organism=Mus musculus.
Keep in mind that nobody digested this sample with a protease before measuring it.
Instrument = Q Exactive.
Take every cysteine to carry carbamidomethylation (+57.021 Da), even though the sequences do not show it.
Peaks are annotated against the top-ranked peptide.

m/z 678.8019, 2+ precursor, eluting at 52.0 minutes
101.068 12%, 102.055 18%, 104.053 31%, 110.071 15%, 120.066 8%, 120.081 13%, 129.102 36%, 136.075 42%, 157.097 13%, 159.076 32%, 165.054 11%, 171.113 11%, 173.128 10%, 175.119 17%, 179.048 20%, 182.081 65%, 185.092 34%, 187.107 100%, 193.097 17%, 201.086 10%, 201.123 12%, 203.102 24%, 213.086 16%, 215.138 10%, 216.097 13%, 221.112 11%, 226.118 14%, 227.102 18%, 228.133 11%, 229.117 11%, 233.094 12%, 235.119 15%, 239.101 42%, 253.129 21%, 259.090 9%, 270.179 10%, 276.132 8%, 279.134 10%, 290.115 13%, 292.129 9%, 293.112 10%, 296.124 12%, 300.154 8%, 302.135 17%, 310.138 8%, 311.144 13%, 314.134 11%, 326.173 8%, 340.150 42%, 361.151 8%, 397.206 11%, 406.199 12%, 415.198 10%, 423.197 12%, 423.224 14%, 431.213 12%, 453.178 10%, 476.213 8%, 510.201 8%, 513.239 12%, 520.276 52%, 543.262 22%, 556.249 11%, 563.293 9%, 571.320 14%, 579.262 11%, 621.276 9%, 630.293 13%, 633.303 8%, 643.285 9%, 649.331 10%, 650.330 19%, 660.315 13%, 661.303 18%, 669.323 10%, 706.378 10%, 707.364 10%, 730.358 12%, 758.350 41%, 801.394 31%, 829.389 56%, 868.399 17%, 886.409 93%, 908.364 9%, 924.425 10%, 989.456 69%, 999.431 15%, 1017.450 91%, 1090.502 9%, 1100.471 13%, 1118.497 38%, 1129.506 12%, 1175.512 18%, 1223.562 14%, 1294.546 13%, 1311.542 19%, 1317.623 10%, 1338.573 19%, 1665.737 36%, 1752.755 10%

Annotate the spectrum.
- 104.05: immonium M
- 136.08: immonium Y
- 182.08: y1
- 216.10: internal GAS
- 239.10: y2
- 290.12: internal GMT
- 340.15: y3
- 361.15: internal AGMT
- 453.18: y4-18
- 510.20: y5-18
- 543.26: b6
- 579.26: b13-18^2+
- 630.29: b7
- 730.36: a8
- 758.35: b8
- 801.39: a9
- 829.39: b9
- 868.40: b10-18
- 886.41: b10
- 989.46: a11
- 999.43: b11-18
- 1017.45: b11
- 1090.50: a12
- 1118.50: b12
- 1175.51: b13

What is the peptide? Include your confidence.
GSNRGASQAGMTGY [99%]